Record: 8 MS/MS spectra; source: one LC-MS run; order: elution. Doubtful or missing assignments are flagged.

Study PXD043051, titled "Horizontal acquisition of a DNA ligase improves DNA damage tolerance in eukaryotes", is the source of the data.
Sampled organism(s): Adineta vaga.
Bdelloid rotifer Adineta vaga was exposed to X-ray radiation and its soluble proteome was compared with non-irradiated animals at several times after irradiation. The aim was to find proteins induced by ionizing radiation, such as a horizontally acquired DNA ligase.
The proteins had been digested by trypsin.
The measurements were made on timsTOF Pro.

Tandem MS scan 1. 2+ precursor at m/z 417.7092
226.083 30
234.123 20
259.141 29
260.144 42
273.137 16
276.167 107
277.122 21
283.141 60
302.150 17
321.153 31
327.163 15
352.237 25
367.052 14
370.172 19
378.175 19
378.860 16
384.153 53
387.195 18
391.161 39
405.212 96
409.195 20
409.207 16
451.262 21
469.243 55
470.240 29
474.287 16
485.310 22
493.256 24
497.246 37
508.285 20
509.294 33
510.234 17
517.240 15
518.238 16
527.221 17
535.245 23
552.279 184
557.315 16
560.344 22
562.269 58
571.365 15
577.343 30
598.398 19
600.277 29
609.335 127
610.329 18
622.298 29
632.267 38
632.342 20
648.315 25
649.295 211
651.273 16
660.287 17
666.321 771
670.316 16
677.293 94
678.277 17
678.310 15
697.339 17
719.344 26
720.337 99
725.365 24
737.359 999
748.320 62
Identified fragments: 451.262 -> y3 +LYR; 508.285 -> y4 +G; 609.335 -> y5 +T; 226.083 -> b2 +QD[Dehydrated]; 384.153 -> b4 +TG; 660.287 -> b6 +LY; 321.153 -> y2-NH3; 409.195 -> prec-NH3^2
Top hit: QD[Dehydrated]TGLYR
ID confidence: doubtful, 35%
Alternatives: other [leaning, 65%]

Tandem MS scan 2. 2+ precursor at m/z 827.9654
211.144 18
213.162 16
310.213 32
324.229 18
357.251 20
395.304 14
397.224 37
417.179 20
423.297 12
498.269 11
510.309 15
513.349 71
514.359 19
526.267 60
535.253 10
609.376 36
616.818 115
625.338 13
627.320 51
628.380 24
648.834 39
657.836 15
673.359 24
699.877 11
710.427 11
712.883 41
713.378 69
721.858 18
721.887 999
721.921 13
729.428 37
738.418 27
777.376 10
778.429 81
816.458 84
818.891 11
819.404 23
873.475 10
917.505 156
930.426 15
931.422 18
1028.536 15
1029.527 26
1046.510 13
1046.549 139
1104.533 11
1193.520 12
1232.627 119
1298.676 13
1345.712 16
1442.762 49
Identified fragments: -
Top hit: unidentified

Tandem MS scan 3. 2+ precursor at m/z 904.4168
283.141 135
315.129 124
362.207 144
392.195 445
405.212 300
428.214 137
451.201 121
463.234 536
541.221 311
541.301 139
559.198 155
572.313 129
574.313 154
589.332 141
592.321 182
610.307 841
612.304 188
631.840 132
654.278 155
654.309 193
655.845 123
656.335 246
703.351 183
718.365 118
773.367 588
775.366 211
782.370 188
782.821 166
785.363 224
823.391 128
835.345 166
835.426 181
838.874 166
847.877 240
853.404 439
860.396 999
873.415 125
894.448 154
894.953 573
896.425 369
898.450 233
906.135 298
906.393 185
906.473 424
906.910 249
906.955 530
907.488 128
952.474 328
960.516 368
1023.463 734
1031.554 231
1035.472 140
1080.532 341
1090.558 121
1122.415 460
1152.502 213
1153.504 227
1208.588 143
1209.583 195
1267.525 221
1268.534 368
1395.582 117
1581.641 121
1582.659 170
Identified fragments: -
Top hit: unassigned

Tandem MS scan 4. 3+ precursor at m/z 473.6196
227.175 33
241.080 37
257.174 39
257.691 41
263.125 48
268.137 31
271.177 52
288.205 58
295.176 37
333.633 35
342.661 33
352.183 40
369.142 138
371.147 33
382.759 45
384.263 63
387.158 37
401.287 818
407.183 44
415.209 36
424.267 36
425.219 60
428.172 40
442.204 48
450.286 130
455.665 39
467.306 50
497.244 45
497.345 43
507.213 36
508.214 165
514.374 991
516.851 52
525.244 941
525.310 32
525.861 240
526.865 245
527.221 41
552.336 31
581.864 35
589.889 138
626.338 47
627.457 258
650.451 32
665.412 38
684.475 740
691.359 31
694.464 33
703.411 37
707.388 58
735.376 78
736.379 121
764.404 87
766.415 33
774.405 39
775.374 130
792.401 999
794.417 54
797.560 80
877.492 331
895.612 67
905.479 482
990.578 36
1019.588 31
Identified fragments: 288.205 -> y2 +LR; 401.287 -> y3 +L; 514.374 -> y4 +I; 257.691 -> y4^2; 627.457 -> y5 +L; 684.475 -> y6 +G; 797.560 -> y7 +L; 525.861 -> y9^2 +RP; 589.889 -> y10^2 +Q; 241.080 -> b2 +[Glu->pyro-Glu]-EE; 369.142 -> b3 +Q; 525.244 -> b4 +R; 263.125 -> b4^2; 735.376 -> b6 +PL; 792.401 -> b7 +G; 905.479 -> b8 +L; 271.177 -> y2-NH3; 384.263 -> y3-NH3; 497.345 -> y4-NH3; 508.214 -> b4-NH3; 775.374 -> b7-NH3; 497.244 -> a4; 707.388 -> a6; 764.404 -> a7; 877.492 -> a8; 227.175 -> int. LI; 424.267 -> int. RPLG
Top hit: [Glu->pyro-Glu]-EEQRPLGLILLR
ID confidence: leaning, 75%
Alternatives: other [doubtful, 25%]

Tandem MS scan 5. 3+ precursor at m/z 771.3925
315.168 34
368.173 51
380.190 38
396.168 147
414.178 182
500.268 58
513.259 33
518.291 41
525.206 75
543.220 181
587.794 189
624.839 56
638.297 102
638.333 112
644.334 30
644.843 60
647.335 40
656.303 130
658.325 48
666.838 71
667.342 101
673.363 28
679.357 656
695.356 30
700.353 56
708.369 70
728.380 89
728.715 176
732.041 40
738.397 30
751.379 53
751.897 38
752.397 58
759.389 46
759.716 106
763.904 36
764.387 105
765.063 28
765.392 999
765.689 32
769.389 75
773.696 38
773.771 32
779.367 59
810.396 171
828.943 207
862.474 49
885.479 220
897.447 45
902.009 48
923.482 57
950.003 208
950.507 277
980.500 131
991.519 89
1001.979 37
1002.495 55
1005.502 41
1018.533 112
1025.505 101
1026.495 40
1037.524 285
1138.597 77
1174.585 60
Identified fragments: 1174.585 -> y10; 587.794 -> y10^2; 644.334 -> y11^2 +L; 708.369 -> y13^2 +GA; 828.943 -> y15^2 +IQ; 885.479 -> y16^2 +L; 950.003 -> y17^2 +E; 1018.533 -> y18^2 +H; 679.357 -> y18^3; 728.380 -> y19^3 +F; 414.178 -> b3 +[Formyl]-TFH; 543.220 -> b4 +E; 656.303 -> b5 +L; 769.389 -> b6 +I; 897.447 -> b7 +Q; 1025.505 -> b9 +GA; 513.259 -> b9^2; 1138.597 -> b10 +L; 396.168 -> b3-H2O; 525.206 -> b4-H2O; 638.297 -> b5-H2O; 751.379 -> b6-H2O; 765.392 -> prec-H2O^3; 315.168 -> int. NLS; 380.190 -> int. HEL; 728.715 -> y19^3 isotope; 950.507 -> y17^2 isotope
Top hit: [Formyl]-TFHELIQGALLEQNLSDDLK
ID confidence: doubtful, 30%
Alternatives: T[Formyl]FHELIQGALLEQNLSDDLK [doubtful, 10%]; other [tentative, 60%]
The doubt is over which residue is modified.

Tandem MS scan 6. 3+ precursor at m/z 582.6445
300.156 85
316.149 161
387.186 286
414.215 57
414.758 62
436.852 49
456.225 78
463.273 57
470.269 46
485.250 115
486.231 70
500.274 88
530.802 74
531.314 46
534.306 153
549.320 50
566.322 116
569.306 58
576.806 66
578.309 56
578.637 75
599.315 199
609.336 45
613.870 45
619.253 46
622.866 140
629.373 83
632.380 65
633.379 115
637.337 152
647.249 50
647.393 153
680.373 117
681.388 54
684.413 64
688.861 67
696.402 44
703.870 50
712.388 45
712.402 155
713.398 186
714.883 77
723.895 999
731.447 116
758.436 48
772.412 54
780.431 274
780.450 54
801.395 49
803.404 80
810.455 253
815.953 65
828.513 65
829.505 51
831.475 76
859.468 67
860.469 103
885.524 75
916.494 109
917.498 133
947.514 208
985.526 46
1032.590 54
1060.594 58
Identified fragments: 463.273 -> y3 +K[Carbamidomethyl]MK; 534.306 -> y4 +A; 647.393 -> y5 +L; 810.455 -> y6 +Y; 947.514 -> y7 +H; 1060.594 -> y8 +I; 530.802 -> y8^2; 566.322 -> y9^2 +A; 622.866 -> y10^2 +L; 680.373 -> y11^2 +D; 723.895 -> y12^2 +S; 780.431 -> y13^2 +I; 815.953 -> y14^2 +A; 300.156 -> b3 +DAI; 387.186 -> b4 +S; 714.883 -> y12-H2O^2; 316.149 -> int. ISD; 414.215 -> int. IHY; 485.250 -> int. AIHY
Top hit: DAISDLAIHYLAK[Carbamidomethyl]MK
ID confidence: leaning, 65%
Alternatives: DAISDLAIHYLAKMK[Carbamidomethyl] [doubtful, 5%]; other [doubtful, 30%]
The doubt is over which residue is modified.

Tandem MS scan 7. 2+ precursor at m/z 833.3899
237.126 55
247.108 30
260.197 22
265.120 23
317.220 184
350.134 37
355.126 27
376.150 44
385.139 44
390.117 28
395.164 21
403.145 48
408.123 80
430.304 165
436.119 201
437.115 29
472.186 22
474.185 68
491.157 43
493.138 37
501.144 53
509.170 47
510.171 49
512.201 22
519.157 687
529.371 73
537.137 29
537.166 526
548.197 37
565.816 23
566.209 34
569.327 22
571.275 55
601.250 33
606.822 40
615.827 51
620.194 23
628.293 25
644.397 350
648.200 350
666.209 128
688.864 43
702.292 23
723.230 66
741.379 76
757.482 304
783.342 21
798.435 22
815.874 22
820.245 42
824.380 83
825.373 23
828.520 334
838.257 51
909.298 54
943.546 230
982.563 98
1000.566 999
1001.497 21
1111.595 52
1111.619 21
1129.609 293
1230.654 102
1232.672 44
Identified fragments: 260.197 -> y2 +LK; 317.220 -> y3 +G; 430.304 -> y4 +L; 529.371 -> y5 +V; 644.397 -> y6 +D; 757.482 -> y7 +L; 828.520 -> y8 +A; 943.546 -> y9 +D; 1000.566 -> y10 +G; 1129.609 -> y11 +E; 1230.654 -> y12 +T; 615.827 -> y12^2; 436.119 -> b3 +C[Pyro-carbamidomethyl]EY; 537.166 -> b4 +T; 666.209 -> b5 +E; 723.230 -> b6 +G; 838.257 -> b7 +D; 909.298 -> b8 +A; 982.563 -> y10-H2O; 1111.595 -> y11-H2O; 606.822 -> y12-H2O^2; 519.157 -> b4-H2O; 648.200 -> b5-H2O; 820.245 -> b7-H2O; 408.123 -> a3; 509.170 -> a4; 824.380 -> prec-H2O^2; 247.108 -> int. YT-H2O; 265.120 -> int. YT; 403.145 -> int. TEGD
Top hit: C[Pyro-carbamidomethyl]EYTEGDALDVLGLK
ID confidence: leaning, 70%
Alternatives: other [doubtful, 30%]

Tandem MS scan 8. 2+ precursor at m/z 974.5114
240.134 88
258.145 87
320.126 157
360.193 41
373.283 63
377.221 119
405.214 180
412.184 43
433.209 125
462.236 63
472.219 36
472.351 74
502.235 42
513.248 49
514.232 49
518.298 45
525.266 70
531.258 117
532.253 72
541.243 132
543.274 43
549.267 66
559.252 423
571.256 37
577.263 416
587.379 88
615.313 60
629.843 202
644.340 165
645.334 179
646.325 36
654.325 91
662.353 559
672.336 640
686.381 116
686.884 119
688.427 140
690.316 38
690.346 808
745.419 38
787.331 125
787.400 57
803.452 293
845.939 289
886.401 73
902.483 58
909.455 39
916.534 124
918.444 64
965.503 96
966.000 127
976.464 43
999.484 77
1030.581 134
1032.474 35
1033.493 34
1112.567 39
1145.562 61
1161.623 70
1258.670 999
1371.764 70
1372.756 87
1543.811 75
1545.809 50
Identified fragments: -
Top hit: no reliable match